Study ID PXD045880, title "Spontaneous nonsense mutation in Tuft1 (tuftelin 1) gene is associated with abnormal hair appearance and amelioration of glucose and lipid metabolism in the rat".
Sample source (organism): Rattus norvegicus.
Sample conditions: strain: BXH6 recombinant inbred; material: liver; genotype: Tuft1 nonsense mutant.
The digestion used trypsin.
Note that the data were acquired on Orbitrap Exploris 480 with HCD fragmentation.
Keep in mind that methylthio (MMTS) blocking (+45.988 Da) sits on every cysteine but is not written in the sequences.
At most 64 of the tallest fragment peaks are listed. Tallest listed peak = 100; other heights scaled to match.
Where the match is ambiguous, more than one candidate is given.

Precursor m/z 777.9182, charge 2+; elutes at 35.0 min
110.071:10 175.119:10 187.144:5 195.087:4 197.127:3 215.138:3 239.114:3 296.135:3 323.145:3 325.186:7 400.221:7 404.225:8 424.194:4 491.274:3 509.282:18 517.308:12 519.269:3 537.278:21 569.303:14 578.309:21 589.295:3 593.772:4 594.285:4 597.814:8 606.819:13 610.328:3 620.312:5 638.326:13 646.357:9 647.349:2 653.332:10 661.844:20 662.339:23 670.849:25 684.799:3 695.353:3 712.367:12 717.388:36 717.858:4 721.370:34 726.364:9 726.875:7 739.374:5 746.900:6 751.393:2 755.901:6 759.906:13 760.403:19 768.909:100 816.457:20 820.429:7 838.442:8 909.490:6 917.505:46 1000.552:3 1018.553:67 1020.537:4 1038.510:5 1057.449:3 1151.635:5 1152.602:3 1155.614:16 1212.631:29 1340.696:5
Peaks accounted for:
- immonium H, 110.071
- y1, 175.119
- a2, 187.144
- int(GH), 195.087
- b2-H2O, 197.127
- b2, 215.138
- int(HT), 239.114
- int(GHT), 296.135
- int(QGH), 323.145
- b3-H2O, 325.186
- b4, 400.221
- y3, 404.225
- int(TQGH), 424.194
- a5, 509.282
- y4, 517.308
- b5-H2O, 519.269
- b5, 537.278
- y10-H2O 2+, 569.303
- y10 2+, 578.309
- y11-H2O 2+, 597.814
- y11 2+, 606.819
- a6, 610.328
- b6-H2O, 620.312
- b6, 638.326
- y5, 646.357
- y12-H2O 2+, 661.844
- y12-NH3 2+, 662.339
- y12 2+, 670.849
- y13-H2O 2+, 712.367
- y6, 717.388
- y13 2+, 721.370
- b7, 739.374
- p-H2O 2+, 768.909
- y7, 816.457
- b8-H2O, 820.429
- b8, 838.442
- y8, 917.505
- y9, 1018.553
- y10, 1155.614
- y11, 1212.631
- y12, 1340.696
Leading candidate: LTQGHTTVAELTQR
Chance of being right: 99%
Mods: none
Elemental formula: C65H111N21O23
Monoisotopic mass: 1553.8162 Da
Error: +3.6 ppm
Matched intensity: 84%
Cleavages seen: 12 of 13
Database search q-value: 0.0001
Measured neutral mass: 1553.822 Da
Stretches of unproven order: T12-Q13